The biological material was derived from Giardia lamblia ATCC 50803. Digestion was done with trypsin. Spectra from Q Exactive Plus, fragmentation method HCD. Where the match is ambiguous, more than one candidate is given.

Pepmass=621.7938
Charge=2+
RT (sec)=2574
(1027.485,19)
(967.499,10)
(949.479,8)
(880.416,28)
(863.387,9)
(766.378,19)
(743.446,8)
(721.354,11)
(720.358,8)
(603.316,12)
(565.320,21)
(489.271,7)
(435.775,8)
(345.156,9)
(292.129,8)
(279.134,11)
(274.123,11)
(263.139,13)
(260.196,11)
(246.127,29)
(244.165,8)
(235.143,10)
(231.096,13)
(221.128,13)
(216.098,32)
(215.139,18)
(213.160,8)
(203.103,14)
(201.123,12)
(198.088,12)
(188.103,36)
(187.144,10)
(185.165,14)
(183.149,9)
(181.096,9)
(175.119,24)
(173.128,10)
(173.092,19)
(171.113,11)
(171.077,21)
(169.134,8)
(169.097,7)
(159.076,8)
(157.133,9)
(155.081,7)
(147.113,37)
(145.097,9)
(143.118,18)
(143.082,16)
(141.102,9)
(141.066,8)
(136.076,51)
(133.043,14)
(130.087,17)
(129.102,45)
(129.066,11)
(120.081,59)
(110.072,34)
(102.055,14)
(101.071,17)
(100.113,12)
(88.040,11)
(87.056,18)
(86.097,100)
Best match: NTFNYNDNIK
Confidence in the match: 99%
Modifications: none
Molecular formula: C54H79N15O19
Monoisotopic mass: 1241.5677 Da
Mass error: +4.3 ppm
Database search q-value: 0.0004
Organism: Giardia intestinalis
Order taken from the database: N1-T2, D7-N8
Labelled peaks:
147.11: y1
260.20: y2
489.27: y4
603.32: y5
766.38: y6
880.42: y7
1027.49: y8
216.10: b2
129.10: y1-H2O
130.09: y1-NH3
863.39: y7-NH3
198.09: b2-H2O
345.16: b3-H2O
87.06: a1
188.10: a2
86.10: imm L/I
88.04: imm D
120.08: imm F
136.08: imm Y